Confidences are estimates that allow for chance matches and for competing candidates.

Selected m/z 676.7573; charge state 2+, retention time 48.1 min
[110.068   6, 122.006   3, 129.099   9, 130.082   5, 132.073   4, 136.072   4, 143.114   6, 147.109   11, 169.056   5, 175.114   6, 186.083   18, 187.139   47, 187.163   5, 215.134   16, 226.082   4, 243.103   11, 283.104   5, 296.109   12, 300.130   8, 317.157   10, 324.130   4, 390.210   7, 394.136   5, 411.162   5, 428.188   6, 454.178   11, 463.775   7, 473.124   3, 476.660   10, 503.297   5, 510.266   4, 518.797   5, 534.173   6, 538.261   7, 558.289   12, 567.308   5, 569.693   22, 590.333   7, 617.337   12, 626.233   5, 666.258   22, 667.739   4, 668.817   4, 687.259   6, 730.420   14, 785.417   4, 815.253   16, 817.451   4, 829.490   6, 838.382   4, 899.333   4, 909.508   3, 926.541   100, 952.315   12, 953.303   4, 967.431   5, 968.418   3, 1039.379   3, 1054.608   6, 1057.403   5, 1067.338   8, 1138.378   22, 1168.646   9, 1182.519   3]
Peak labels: 296.109 -> y2, 324.130 -> int ADH, 454.178 -> y4, 473.124 -> int ADHC(mmts), 476.660 -> y8²⁺, 510.266 -> a5, 534.173 -> y9²⁺, 538.261 -> b5, 569.693 -> y10²⁺, 626.233 -> y11²⁺, 666.258 -> y6, 687.259 -> b6, 815.253 -> y7, 899.333 -> b8, 952.315 -> y8, 1057.403 -> b10, 1067.338 -> y9, 1138.378 -> y10
Peptide: TIADHC(mmts)PDSAC(mmts)K
Confidence: 0.99
PTMs: methylthio (MMTS) blocking on C6 and methylthio (MMTS) blocking on C11
Precursor error: -2.1 ppm
Intensity explained: 29%
Species: Rattus norvegicus
Measured neutral mass: 1351.500 Da
Order not fixed by the main ion series: P7-D8, S9-A10, C11-K12
Likely also present: GQNQPVLNITNR (2+), giving 300.130 -> b3, 390.210 -> y3, 428.188 -> b4, 503.297 -> y4, 617.337 -> y5, 730.420 -> y6, 829.490 -> y7, 926.541 -> y8, 1168.646 -> y10

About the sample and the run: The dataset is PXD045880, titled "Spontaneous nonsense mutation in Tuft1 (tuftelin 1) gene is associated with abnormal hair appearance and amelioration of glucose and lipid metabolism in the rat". Taxonomy: Rattus norvegicus. Sample conditions: strain: BXH6 recombinant inbred; material: liver; genotype: wild type. Protease: trypsin. These are HCD spectra acquired on Orbitrap Exploris 480.